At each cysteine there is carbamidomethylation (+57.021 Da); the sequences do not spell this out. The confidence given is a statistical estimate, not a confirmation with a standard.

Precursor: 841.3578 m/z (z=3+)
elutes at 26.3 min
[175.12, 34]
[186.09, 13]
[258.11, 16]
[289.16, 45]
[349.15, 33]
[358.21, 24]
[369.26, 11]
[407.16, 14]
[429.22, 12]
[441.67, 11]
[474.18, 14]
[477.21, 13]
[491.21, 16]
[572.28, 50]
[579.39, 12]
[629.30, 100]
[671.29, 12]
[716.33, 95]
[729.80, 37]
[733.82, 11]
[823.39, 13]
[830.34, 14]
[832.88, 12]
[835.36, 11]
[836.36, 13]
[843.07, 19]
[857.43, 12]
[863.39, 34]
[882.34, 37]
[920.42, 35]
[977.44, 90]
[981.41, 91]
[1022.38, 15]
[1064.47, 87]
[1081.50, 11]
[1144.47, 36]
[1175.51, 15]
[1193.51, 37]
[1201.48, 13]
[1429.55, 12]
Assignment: [Acetyl]-QDHPSSMGVYGQESGGFSGPGENR
Match confidence: 99%
Mods: acetylation on the N-terminus; Calculated monoisotopic mass: 2521.0564 Da; Explained intensity: 80%; Source protein: RNA-binding protein EWS (EWSR1, Q01844); Protein's organism: Homo sapiens; Neutral mass: 2521.052 Da; Order not shown by the fragments: Q1-G8, P20-E22
Annotated peaks: 175.12 -> y1, 186.09 -> internal GQ, 258.11 -> a2, 289.16 -> y2, 349.15 -> internal YGQ, 441.67 -> b8 2+, 491.21 -> b9 2+, 572.28 -> y5, 629.30 -> y6, 716.33 -> y7, 729.80 -> b13 2+, 830.34 -> b16 2+, 835.36 -> prec-H2O 3+, 863.39 -> y8, 882.34 -> b8, 920.42 -> y9, 977.44 -> y10, 981.41 -> b9, 1064.47 -> y11, 1144.47 -> b10, 1175.51 -> y12-H2O, 1193.51 -> y12, 1201.48 -> b11

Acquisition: Sample from Homo sapiens. Sample conditions: material: cell lysate; treatment: SPROX oxidation in chemical denaturant. Protease for the digest: trypsin. The fragments were produced by HCD.